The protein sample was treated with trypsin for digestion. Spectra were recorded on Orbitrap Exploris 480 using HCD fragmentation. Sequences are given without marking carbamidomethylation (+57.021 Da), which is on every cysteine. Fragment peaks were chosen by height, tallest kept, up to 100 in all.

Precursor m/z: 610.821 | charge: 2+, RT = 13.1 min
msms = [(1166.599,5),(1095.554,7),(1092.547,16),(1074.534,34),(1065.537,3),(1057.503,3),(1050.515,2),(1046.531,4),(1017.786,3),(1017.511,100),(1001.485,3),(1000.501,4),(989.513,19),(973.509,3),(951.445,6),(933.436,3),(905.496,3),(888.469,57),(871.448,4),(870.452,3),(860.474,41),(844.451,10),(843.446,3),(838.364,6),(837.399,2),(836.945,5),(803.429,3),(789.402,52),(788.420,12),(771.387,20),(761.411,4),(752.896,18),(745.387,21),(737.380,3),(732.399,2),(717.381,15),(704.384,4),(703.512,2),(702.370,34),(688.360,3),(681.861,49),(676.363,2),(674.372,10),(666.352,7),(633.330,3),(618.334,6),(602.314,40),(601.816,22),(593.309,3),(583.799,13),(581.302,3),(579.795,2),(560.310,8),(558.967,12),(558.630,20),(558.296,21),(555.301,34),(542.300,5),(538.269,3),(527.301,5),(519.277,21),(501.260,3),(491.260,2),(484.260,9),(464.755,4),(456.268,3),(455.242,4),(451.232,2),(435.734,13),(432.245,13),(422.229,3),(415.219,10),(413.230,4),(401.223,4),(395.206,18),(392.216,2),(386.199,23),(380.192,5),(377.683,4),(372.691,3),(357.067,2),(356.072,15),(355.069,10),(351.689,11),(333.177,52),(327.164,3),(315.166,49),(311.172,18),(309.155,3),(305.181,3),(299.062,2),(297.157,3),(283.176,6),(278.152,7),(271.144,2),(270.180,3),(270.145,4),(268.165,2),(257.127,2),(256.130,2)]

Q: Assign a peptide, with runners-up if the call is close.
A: RAANAAFSVEGK [99%]

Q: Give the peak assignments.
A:
- 278.152: b6++
- 315.166: y3-H2O
- 333.177: y3
- 351.689: b7++
- 386.199: b8-H2O++
- 395.206: b8++
- 413.230: b4
- 415.219: y4-NH3
- 432.245: y4
- 435.734: b9-H2O++
- 456.268: a5
- 484.260: b5
- 501.260: y5-H2O
- 519.277: y5
- 527.301: a6
- 538.269: b6-NH3
- 555.301: b6
- 601.816: p-H2O++
- 602.314: p-NH3++
- 666.352: y6
- 674.372: a7
- 702.370: b7
- 737.380: y7
- 761.411: a8
- 771.387: b8-H2O
- 789.402: b8
- 860.474: a9
- 870.452: b9-H2O
- 871.448: b9-NH3
- 888.469: b9
- 989.513: a10
- 1017.511: b10
- 1046.531: y11-H2O
- 1057.503: b11-NH3
- 1074.534: b11

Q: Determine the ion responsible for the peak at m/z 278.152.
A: m/z 278.152 is assigned as b6++, that is, the first 6 residues (RAANAA), charge 2+.

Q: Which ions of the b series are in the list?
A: b4, b5, b6, b7, b8, b9, b10 and b11.

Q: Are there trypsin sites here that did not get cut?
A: missed=1; after R1.